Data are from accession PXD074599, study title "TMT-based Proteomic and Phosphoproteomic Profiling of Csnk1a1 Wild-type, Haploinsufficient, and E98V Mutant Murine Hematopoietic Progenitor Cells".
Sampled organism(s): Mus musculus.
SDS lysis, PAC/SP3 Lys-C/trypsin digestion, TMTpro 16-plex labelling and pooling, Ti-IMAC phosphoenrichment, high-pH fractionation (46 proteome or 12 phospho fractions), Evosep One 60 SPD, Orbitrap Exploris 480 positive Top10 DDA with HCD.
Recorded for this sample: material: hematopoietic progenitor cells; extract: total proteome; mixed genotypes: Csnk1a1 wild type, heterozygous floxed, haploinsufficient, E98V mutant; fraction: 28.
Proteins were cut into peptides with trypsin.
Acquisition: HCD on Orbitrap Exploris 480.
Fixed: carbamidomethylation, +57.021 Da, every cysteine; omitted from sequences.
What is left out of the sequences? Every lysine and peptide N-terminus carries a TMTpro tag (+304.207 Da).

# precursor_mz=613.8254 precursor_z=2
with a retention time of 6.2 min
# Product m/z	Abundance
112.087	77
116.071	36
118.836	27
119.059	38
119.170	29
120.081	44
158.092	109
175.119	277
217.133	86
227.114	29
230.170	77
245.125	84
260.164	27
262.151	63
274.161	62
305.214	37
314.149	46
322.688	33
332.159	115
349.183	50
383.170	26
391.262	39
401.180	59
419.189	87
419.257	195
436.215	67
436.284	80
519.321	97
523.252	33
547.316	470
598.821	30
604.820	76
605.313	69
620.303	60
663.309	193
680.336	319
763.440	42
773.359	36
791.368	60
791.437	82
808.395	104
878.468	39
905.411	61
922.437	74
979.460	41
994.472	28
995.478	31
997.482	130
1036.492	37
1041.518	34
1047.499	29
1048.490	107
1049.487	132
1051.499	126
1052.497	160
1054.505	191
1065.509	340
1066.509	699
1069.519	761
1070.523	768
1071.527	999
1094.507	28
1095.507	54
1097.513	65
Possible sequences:
1) NQPFSSSR (confidence 99%)
Chemical formula: C46[13C]7H84N14[15N]2O17
Calculated mass: 1225.6376 Da
Error: -1.1 ppm
Share of listed intensity explained: 33%
Bond coverage: 6 of 7
Species: Mus musculus
Measured neutral mass: 1225.636 Da
Order not shown by the fragments: P3-F4
Fragment annotation: 112.087 [imm R-NH3] | 120.081 [imm F] | 158.092 [y1-NH3] | 175.119 [y1] | 245.125 [y2-NH3] | 262.151 [y2] | 305.214 [whole tag] | 332.159 [y3-NH3] | 349.183 [y3] | 391.262 [a1] | 419.189 [y4-NH3] | 419.257 [b1] | 436.215 [y4] | 519.321 [a2] | 547.316 [b2] | 604.820 [precursor-H2O^2] | 605.313 [precursor-NH3^2] | 663.309 [y6-NH3] | 680.336 [y6] | 763.440 [a4] | 791.368 [y7-NH3] | 791.437 [b4] | 808.395 [y7] | 878.468 [b5]